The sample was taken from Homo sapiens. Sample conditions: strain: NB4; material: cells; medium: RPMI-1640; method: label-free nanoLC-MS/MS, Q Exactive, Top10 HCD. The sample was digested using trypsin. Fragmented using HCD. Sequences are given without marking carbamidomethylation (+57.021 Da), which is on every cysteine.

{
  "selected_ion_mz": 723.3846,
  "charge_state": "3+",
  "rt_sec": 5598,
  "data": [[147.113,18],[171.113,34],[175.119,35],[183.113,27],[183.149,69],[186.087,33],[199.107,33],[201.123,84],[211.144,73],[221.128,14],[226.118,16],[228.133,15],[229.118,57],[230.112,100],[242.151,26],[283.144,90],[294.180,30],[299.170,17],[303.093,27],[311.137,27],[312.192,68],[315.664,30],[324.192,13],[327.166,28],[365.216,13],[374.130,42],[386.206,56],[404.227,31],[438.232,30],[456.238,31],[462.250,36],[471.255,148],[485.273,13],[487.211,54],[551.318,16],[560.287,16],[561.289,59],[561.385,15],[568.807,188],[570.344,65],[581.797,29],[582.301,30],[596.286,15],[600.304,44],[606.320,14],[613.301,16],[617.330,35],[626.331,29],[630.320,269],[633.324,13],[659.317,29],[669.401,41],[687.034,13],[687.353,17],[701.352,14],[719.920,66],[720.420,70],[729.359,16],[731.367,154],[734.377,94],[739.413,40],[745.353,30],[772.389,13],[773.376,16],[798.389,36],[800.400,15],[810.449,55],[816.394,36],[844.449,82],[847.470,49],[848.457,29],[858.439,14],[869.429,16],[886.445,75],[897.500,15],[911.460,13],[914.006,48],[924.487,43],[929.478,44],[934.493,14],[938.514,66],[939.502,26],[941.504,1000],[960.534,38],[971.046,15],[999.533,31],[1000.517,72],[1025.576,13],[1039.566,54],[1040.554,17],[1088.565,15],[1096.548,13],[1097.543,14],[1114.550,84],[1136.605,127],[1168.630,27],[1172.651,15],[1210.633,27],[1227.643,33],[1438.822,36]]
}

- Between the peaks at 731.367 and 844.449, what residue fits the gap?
  Taking the difference yields 113.082, in agreement with leucine or isoleucine (L/I), residue mass 113.084.

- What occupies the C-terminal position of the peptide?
  Arginine [R].

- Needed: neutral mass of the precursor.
  That works out to 2167.132 Da: (m/z − 1.00728) × 3.

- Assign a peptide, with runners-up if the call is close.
  EVIGGLCSLANIPLTPETQR (confidence 0.99)

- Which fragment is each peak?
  {"IG internal": 171.11, "y1": 175.12, "IP-28 internal": 183.15, "AN internal": 186.09, "TP internal": 199.11, "a2": 201.12, "IP internal": 211.14, "NI internal": 228.13, "b2": 229.12, "TQ internal": 230.11, "PLT-18 internal": 294.18, "LAN internal": 299.17, "PLT internal": 312.19, "y5^2": 315.66, "b3-18": 324.19, "y3": 404.23, "b5-18": 438.23, "y8-18^2": 462.25, "y8^2": 471.26, "b6-18": 551.32, "y5-17": 613.30, "y5": 630.32, "b7": 729.36, "y6": 731.37, "b8-18": 798.39, "b8": 816.39, "y7": 844.45, "b9-18": 911.46, "y8-17": 924.49, "b9": 929.48, "y8": 941.50, "b10": 1000.52, "b11-18": 1096.55, "b11-18 13C": 1097.54, "b11": 1114.55, "y10": 1168.63, "b12": 1227.64}

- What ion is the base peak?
  The identity of the m/z 941.504 peak is y8: the last 8 residues (PLTPETQR), charge 1+.